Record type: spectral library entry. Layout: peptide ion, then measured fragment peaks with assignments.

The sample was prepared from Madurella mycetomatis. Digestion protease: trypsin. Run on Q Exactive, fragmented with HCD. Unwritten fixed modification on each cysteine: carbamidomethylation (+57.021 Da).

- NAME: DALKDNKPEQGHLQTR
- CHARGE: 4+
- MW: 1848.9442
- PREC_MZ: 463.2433
	x 141.07 ab 7.3
	x 145.89 ab 3.0
	x 147.11 ab 7.7
	x 149.04 ab 5.6
	x 150.56 ab 3.2
	x 158.09 ab 11.0 annotation y1-NH3
	x 159.08 ab 28.4 annotation a2
	x 167.06 ab 11.8
	x 175.12 ab 17.5 annotation y1
	x 187.07 ab 11.1 annotation b2
	x 198.12 ab 4.3
	x 199.11 ab 16.4
	x 209.09 ab 12.5
	x 223.06 ab 8.3
	x 223.16 ab 8.8
	x 223.50 ab 3.6
	x 225.04 ab 6.4
	x 226.12 ab 12.8
	x 226.15 ab 5.7
	x 227.10 ab 12.6
	x 231.12 ab 18.6
	x 251.15 ab 6.5
	x 258.14 ab 4.9
	x 259.14 ab 3.9 annotation y2-NH3
	x 276.17 ab 9.2 annotation y2
	x 323.14 ab 9.3
	x 327.69 ab 6.0 annotation y5^2
	x 341.02 ab 7.2
	x 341.15 ab 6.5
	x 350.22 ab 6.2
	x 354.26 ab 4.5
	x 356.19 ab 5.6 annotation y6^2
	x 359.03 ab 100.0
	x 361.03 ab 37.2
	x 386.21 ab 6.6 annotation y3-H2O
	x 398.24 ab 9.7
	x 398.74 ab 10.0
	x 404.23 ab 28.2 annotation y3
	x 411.22 ab 8.2 annotation b4-NH3
	x 429.09 ab 20.2
	x 431.09 ab 9.5
	x 446.26 ab 8.5
	x 469.24 ab 8.3 annotation int NKPE
	x 507.26 ab 6.6
	x 517.31 ab 29.2 annotation y4
	x 533.28 ab 19.6 annotation y9^2
	x 536.22 ab 8.0
	x 543.28 ab 5.1 annotation b5
	x 545.33 ab 9.1
	x 549.23 ab 6.7
	x 658.41 ab 14.4
	x 711.39 ab 28.8 annotation y6
	x 795.47 ab 10.9
	x 822.42 ab 5.6 annotation y7-NH3
	x 839.45 ab 23.0 annotation y7
	x 968.49 ab 9.1 annotation y8
	x 1065.54 ab 21.3 annotation y9
Match probability: 0.99